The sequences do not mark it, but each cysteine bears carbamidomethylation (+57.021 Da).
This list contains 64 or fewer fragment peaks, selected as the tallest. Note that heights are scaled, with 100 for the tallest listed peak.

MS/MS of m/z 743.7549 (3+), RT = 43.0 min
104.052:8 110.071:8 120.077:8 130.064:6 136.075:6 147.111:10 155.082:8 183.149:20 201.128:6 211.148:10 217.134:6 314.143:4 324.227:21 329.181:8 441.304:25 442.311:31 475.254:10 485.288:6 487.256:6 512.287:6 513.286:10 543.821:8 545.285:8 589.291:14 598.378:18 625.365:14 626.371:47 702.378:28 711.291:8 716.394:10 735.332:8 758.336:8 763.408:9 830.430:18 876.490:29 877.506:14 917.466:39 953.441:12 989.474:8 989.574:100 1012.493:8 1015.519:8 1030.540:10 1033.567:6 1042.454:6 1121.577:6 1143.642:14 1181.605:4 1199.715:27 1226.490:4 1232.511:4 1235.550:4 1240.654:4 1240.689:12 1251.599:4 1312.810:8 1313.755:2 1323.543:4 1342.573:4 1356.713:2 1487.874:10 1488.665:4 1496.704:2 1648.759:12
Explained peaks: 110.071 [Imm-H], 147.111 [y1], 324.227 [internal-LLP], 329.181 [y3-17], 475.254 [y4], 543.821 [b11^2], 589.291 [y5], 702.378 [y6], 763.408 [b8], 830.430 [y7], 876.490 [b9], 917.466 [y8], 989.574 [b10], 1030.540 [y9], 1033.567 [b20-17^2], 1143.642 [y10], 1199.715 [b12], 1240.689 [y11], 1312.810 [b13]
Proposed peptide: DLVLGHGALLPLLSQLNEQAK - high
Modifications: none | Monoisotopic mass: 2228.2529 Da | Error: -4.5 ppm | Matched intensity: 48% | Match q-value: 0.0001 | Source protein: Importin subunit alpha-1a like (CEY00_Acc07799, A0A2R6RD66) | Residues: 196-216 | Neutral mass: 2228.243 Da

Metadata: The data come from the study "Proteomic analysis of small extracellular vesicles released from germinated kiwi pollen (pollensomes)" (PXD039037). Sample species: Actinidia chinensis. Sample conditions: material: extracellular vesicles from pollen; treatment: germinated pollen; medium: germination medium (10% sucrose, boric acid, calcium nitrate). The digesting enzyme was trypsin. MS used: TripleTOF 6600.